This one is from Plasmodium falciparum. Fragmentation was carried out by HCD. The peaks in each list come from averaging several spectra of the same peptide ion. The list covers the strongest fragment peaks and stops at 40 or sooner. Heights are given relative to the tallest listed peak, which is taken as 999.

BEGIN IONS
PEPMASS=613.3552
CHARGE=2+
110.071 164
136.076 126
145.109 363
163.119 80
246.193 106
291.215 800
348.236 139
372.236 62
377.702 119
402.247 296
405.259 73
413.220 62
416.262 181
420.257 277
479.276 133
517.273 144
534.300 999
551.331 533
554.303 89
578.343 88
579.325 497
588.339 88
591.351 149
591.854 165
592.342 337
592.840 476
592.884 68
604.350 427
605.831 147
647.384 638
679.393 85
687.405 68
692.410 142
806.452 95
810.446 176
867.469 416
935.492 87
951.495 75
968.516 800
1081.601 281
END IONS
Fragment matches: 291.215 is y1 +K[iTRAQ4plex], 420.257 is y2 +E, 534.300 is y3 +N, 647.384 is y4 +I, 810.446 is y5 +Y, 867.469 is y6 +G, 968.516 is y7 +T, 416.262 is b3 +[iTRAQ4plex]-ITG, 579.325 is b4 +Y, 692.410 is b5 +I, 806.452 is b6 +N, 935.492 is b7 +E, 402.247 is y2-18, 517.273 is y3-17, 951.495 is y7-17, 551.331 is a4, 604.350 is parent-18^2+, 136.076 is imm(Y), 145.109 is tag ion
First choice: [iTRAQ4plex]-ITGYINEK[iTRAQ4plex] (99%)
PTMs: an iTRAQ 4-plex tag on the N-terminus and an iTRAQ 4-plex tag on K8
Elemental formula: C50[13C]6H92N12[15N]2O16
Explained intensity: 70%
Cleavages seen: 7 of 7
Order not fixed by the main ion series: none